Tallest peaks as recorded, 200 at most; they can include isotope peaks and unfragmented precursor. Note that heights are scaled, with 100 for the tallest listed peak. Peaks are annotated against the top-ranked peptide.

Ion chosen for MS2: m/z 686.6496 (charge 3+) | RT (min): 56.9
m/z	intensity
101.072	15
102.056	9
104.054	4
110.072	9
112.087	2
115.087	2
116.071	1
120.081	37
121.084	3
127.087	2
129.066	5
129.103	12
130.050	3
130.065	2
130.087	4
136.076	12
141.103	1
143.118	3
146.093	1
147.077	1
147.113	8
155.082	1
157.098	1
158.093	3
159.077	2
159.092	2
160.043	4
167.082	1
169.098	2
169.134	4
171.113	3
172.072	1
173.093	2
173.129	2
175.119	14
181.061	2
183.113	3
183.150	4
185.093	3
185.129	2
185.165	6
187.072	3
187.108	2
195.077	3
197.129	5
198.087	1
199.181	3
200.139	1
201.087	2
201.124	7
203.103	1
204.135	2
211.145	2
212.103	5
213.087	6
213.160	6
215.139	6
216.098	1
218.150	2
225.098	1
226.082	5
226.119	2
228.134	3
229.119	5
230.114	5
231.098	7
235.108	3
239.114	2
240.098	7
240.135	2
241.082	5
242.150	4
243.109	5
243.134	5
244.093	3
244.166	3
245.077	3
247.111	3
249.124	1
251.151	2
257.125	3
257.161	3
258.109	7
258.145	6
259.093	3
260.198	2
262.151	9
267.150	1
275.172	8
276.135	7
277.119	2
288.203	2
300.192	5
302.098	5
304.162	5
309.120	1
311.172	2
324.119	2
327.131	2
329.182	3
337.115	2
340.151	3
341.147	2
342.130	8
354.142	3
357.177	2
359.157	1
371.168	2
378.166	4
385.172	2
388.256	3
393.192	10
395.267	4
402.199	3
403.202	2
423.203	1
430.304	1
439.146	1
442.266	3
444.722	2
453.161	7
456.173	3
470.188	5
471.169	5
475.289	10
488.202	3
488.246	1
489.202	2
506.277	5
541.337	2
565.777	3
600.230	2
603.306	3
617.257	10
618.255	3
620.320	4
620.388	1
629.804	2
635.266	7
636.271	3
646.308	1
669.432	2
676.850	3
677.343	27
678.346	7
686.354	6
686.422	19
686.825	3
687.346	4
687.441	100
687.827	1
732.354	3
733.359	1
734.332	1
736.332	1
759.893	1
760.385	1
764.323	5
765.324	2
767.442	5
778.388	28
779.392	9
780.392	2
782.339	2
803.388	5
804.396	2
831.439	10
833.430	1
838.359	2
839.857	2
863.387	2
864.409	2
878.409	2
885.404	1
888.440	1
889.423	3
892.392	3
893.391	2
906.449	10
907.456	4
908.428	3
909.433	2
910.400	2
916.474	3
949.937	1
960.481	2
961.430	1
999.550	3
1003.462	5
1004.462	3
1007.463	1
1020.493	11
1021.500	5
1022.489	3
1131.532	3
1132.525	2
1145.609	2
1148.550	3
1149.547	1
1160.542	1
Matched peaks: 175.12 [y_1], 262.15 [y_2], 393.19 [y_3], 506.28 [y_4], 620.32 [y_5], 677.34 [y_6], 778.39 [y_7], 906.45 [y_8], 1020.49 [y_9], 1148.55 [y_10], 258.11 [b_2], 359.16 [b_3], 488.20 [b_4], 635.27 [b_5], 782.34 [b_6], 910.40 [b_7], 158.09 [y_1-NH3], 760.39 [y_7-H2O], 888.44 [y_8-H2O], 889.42 [y_8-NH3], 444.72 [y_8-H2O^2], 1003.46 [y_9-NH3], 1131.53 [y_10-NH3], 565.78 [y_10-H2O^2], 629.80 [y_11-H2O^2], 240.10 [b_2-H2O], 241.08 [b_2-NH3], 341.15 [b_3-H2O], 342.13 [b_3-NH3], 470.19 [b_4-H2O], 471.17 [b_4-NH3], 617.26 [b_5-H2O], 764.32 [b_6-H2O], 892.39 [b_7-H2O], 101.07 [a_1], 230.11 [a_2], 159.08 [TG internal], 172.07 [GN internal], 200.14 [NI-CO internal], 203.10 [ET-CO internal], 213.09 [ET-H2O internal], 228.13 [NI internal], 231.10 [ET internal], 243.11 [QN internal], 249.12 [EF-CO internal], 257.13 [QQ internal], 276.14 [FQ internal], 277.12 [EF internal], 371.17 [QQN internal], 378.17 [TEF internal], 423.20 [FFQ internal], 102.06 [imm(E)], 104.05 [imm(M)], 112.09 [imm(R-NH3)], 120.08 [imm(F)], 121.08 [imm(F) 13C], 618.26 [b_5-H2O 13C], 636.27 [b_5 13C], 678.35 [y_6 13C], 765.32 [b_6-H2O 13C], 779.39 [y_7 13C], 780.39 [y_7 13C2], 893.39 [b_7-H2O 13C], 907.46 [y_8 13C], 1004.46 [y_9-NH3 13C], 1021.50 [y_9 13C], 1149.55 [y_10 13C]
Leading candidate: QETEFFQQNQTGNIMSR [almost certain]
Formula: C86H132N26O31S; Intensity explained: 42%; From protein: Antigen peptide transporter 1 (TAP1, Q03518); Location: 271-287; Order not fixed by the main ion series: Q1-E2

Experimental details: Source species: Homo sapiens. The sample: material: kidney tissue; method: LC-MS/MS, Q Exactive HF. The protein sample was treated with trypsin for digestion. Precursors were fragmented using HCD.